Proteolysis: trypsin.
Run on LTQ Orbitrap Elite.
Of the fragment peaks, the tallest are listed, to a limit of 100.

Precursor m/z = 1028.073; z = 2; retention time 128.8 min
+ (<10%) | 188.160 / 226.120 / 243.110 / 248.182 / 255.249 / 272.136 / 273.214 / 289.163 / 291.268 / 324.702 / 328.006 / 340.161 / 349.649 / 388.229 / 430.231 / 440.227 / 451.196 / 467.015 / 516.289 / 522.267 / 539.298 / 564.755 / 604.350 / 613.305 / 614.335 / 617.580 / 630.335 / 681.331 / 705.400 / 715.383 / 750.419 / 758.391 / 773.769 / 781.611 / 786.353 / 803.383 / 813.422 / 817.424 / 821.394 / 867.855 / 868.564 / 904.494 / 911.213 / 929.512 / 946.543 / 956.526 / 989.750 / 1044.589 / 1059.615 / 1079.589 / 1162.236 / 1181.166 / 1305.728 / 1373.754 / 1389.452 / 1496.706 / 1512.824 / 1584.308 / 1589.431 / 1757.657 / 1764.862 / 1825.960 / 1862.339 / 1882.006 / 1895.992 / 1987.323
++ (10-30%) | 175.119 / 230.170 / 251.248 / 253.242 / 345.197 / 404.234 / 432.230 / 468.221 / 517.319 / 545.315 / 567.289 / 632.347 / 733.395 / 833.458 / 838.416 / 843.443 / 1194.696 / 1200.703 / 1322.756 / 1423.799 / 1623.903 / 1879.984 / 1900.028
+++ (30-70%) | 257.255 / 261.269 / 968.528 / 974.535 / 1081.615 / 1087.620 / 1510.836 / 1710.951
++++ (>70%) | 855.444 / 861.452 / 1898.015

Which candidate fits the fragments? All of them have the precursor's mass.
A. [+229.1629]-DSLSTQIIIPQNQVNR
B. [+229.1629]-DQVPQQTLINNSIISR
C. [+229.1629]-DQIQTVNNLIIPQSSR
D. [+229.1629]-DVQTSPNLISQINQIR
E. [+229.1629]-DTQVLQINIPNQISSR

Result: A, [+229.1629]-DSLSTQIIIPQNQVNR. The counts of b and y ions that match are 23 for A, 3 for B, 3 for C, 3 for D and 3 for E.

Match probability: 99%
Assigned peaks: y1 175.119, PQ internal 226.120, tag ion 230.170, QN internal 243.110, y2-NH3 272.136, y2 289.163, PQN internal 340.161, b1 345.197, y3 388.229, a2 404.234, LSTQ internal 430.231, b2 432.230, PQNQ internal 468.221, y4 516.289, a3 517.319, b3 545.315, PQNQV internal 567.289, a4 604.350, y5-NH3 613.305, b4-H2O 614.335, y5 630.335, b4 632.347, PQNQVN internal 681.331, a5 705.400, b5-H2O 715.383, b5 733.395, y6 758.391, a6 833.458, y7-NH3 838.416, b6-H2O 843.443, y7 855.444, b6 861.452, a7 946.543, b7-H2O 956.526, y8 968.528, b7 974.535, y9 1081.615, b8 1087.620, y10 1194.696, b9 1200.703, y11-NH3 1305.728, y11 1322.756, y12 1423.799, y13 1510.836, y15 1710.951